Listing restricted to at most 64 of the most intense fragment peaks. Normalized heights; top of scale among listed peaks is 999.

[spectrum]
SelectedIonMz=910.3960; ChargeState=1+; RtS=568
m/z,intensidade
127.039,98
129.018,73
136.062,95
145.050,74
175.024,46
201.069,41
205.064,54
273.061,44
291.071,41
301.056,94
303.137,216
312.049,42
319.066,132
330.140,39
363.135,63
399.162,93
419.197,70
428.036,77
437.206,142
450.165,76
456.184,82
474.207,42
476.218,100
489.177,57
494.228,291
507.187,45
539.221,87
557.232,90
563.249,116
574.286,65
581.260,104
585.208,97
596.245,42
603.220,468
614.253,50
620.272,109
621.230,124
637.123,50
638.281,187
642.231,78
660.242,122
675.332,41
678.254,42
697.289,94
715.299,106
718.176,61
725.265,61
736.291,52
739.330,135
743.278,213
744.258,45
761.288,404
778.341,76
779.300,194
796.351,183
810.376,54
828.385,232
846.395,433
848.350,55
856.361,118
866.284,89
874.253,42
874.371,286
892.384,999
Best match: GGGTGSGM(ox)GTL 99%
Mods: oxidation on M8
Formula: C34H59N11O16S
Calculated monoisotopic mass: 909.3862 Da
Precursor error: +2.8 ppm
Share of listed intensity explained: 62%
Cleavages seen: 9 of 10
Neutral mass: 909.389 Da
Order taken from the database: none
Fragment ions:
m/z 437.206: y4+
m/z 494.228: y5+
m/z 581.260: y6+
m/z 638.281: y7+
m/z 739.330: y8+
m/z 796.351: y9+
m/z 330.140: b5+
m/z 621.230: b8+
m/z 678.254: b9+
m/z 779.300: b10+
m/z 419.197: y4-H2O+
m/z 476.218: y5-H2O+
m/z 563.249: y6-H2O+
m/z 574.286: y7-CH4SO+
m/z 620.272: y7-H2O+
m/z 675.332: y8-CH4SO+
m/z 778.341: y9-H2O+
m/z 399.162: b6-H2O+
m/z 456.184: b7-H2O+
m/z 557.232: b8-CH4SO+
m/z 603.220: b8-H2O+
m/z 614.253: b9-CH4SO+
m/z 660.242: b9-H2O+
m/z 715.299: b10-CH4SO+
m/z 761.288: b10-H2O+
m/z 846.395: precursor-CH4SO+
m/z 892.384: precursor-H2O+
m/z 205.064: int. GM(ox)
m/z 363.135: int. GM(ox)GT

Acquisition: The sample was prepared from Homo sapiens. Recorded for this sample: strain: A375; material: melanoma cells; extract: MHC class I immunopeptides (mild acid elution); method: Orbitrap Astral, data dependent acquisition. No enzymatic digestion preceded the measurement of these peptides. Dissociation method: HCD.